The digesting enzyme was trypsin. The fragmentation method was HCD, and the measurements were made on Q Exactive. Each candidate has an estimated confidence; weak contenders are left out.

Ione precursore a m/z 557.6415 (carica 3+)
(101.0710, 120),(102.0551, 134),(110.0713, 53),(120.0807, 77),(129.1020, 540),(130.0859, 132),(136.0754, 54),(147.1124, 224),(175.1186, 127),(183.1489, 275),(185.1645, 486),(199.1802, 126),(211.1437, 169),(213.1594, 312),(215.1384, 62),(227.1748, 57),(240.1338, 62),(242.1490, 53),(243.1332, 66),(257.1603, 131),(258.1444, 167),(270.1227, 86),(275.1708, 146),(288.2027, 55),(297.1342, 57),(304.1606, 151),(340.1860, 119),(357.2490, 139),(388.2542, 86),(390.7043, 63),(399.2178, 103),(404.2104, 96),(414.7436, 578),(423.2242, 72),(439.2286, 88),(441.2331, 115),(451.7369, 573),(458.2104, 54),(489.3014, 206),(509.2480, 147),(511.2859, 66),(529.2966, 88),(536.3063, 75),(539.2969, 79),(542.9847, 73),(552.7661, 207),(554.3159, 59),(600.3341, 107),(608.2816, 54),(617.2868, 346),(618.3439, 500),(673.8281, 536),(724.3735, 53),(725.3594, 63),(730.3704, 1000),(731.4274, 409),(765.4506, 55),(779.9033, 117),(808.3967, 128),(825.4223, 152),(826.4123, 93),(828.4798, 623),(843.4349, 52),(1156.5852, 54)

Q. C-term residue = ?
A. Lysine (K).

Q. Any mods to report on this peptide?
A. No.

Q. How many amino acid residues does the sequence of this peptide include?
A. Residues: 14.

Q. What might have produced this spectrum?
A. QWKIEGTPLETIQK
Chance of being right: 0.99
Close rivals: none

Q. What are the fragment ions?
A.
828.48  y7
414.74  y7++
129.10  y1-H2O
618.34  y5
731.43  y6
147.11  y1
489.30  y4
258.14  y2-NH3
825.42  b7-H2O
275.17  y2
102.06  Imm-E
130.09  y1-NH3
257.16  y2-H2O
101.07  a1
340.19  int(PLE)
441.23  int(TPLE)
600.33  y5-H2O
826.41  b7-NH3
388.25  y3
539.30  b4-NH3
725.36  b6-NH3
554.32  int(PLETI)
297.13  b2-H2O
724.37  b6-H2O
843.43  b7

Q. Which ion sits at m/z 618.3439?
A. The annotation at m/z 618.3439 is y5, which stands for the last 5 residues (ETIQK), charge 1+.

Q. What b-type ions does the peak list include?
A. b7.

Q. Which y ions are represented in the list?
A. y1, y2, y3, y4, y5, y6 and y7.

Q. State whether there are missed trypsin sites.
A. n = 1; after K3.